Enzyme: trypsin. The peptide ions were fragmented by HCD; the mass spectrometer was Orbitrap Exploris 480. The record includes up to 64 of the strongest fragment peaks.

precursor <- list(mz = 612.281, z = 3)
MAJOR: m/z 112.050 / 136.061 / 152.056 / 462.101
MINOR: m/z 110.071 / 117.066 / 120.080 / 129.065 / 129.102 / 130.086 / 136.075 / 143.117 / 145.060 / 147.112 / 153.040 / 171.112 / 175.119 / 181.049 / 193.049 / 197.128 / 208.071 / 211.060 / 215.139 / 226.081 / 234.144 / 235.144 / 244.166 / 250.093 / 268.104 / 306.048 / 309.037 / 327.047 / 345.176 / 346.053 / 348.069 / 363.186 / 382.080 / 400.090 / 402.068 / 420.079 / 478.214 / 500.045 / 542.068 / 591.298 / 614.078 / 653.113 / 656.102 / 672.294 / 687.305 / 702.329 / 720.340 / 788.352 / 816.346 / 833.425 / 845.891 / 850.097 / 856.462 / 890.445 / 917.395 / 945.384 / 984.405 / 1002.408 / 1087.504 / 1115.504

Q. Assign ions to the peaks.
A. y1 147.112, y2 234.144, y3 363.186, y4 478.214, y5 591.298, y6 720.340, y7 833.425, y8 890.445, y15++ 845.891, b2 145.060, b7 687.305, b8 816.346, b9 945.384, b10 1002.408, b11 1115.504, y1-H2O 129.102, y1-NH3 130.086, y3-H2O 345.176, y6-H2O 702.329, b10-H2O 984.405, a2 117.066, a8 788.352, a9 917.395, a11 1087.504

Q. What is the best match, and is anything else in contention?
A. SGGERAEEEGIEIDESK
Reliability: near certain